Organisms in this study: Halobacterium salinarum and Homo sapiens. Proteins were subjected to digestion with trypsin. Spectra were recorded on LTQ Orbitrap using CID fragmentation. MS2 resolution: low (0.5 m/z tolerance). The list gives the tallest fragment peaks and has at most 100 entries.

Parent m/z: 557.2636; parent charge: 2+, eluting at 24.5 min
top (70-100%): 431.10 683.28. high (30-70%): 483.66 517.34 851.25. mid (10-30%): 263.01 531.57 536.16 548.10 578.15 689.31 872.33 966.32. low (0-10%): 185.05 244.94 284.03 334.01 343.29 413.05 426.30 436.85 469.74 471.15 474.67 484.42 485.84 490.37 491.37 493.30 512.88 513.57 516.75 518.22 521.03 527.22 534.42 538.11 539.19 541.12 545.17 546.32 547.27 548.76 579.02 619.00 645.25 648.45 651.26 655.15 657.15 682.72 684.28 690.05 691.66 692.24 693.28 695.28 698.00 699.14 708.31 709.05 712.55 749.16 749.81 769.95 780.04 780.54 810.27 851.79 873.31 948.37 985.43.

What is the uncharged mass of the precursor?
1112.513 Da = 2 × (m/z − 1.00728).

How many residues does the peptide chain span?
10 residues.

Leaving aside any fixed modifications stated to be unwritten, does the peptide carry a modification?
No, there is none to report.

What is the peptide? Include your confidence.
ALHDVFPADE, 99%

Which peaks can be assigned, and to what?
b6	683.28
y4	431.10
b9²⁺	483.66
b8	851.25
p-H2O²⁺	548.10
b9	966.32
y2	263.01
b5	536.16
y5	578.15
b6 iso1	684.28
y2-H2O	244.94
y5 iso1	579.02

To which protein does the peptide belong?
DUF3209 family protein (VNG_1562H, Q9HPM5, Halobacterium salinarum), residues 114 to 123.

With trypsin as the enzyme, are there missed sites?
No, none.

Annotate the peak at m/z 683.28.
The ion b6 gives the peak at m/z 683.28; it corresponds to the first 6 residues (ALHDVF), charge 1+.